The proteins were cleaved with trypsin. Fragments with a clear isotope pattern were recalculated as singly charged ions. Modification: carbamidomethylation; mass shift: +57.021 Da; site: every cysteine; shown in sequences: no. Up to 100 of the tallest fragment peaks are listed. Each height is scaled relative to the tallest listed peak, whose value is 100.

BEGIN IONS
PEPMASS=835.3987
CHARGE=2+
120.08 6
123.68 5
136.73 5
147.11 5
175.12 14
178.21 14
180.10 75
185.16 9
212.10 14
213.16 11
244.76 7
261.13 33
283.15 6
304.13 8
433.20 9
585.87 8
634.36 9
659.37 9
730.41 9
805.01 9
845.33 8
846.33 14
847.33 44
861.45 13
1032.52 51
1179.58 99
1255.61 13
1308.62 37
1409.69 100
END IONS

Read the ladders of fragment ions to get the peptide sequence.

The 2+ precursor ion, m/z 835.3987, has neutral mass 1668.783 Da.

y ions: C-terminus first, starting mass water plus a proton (19.018):
y1 175.12: +156.10 = R
y3 433.20: +258.08 = possibly E + E
y5 659.37: +226.17 = possibly L/I + L/I
y6 730.41: +71.04 = A
y7 861.45: +131.04 = M
y9 1032.52: +171.07 = a mass that would fit G + N
y10 1179.58: +147.06 = F
y11 1308.62: +129.04 = E
How far from the last y ion to MH+? 361.17 = an open gap

Together the steps give (361.17 Da)EF(171.07 Da)MA(226.17 Da)(258.08 Da)R, with each open stretch written as its mass.

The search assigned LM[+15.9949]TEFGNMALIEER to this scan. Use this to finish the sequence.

361.17 Da is LM[+15.9949]T, whose residues add up to 361.167.
171.07 Da is GN, whose residues add up to 171.064.
226.17 Da is LI, whose residues add up to 226.168.
258.08 Da is EE, whose residues add up to 258.085.
Total: 1668.785 Da calculated, 1668.783 Da from the precursor.

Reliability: firm
Fragment ions:
immonium F	120.08
y1	175.12
b2	261.13
y3	433.20
y5	659.37
y6	730.41
y7	861.45
y9	1032.52
y10	1179.58
y11	1308.62
y12	1409.69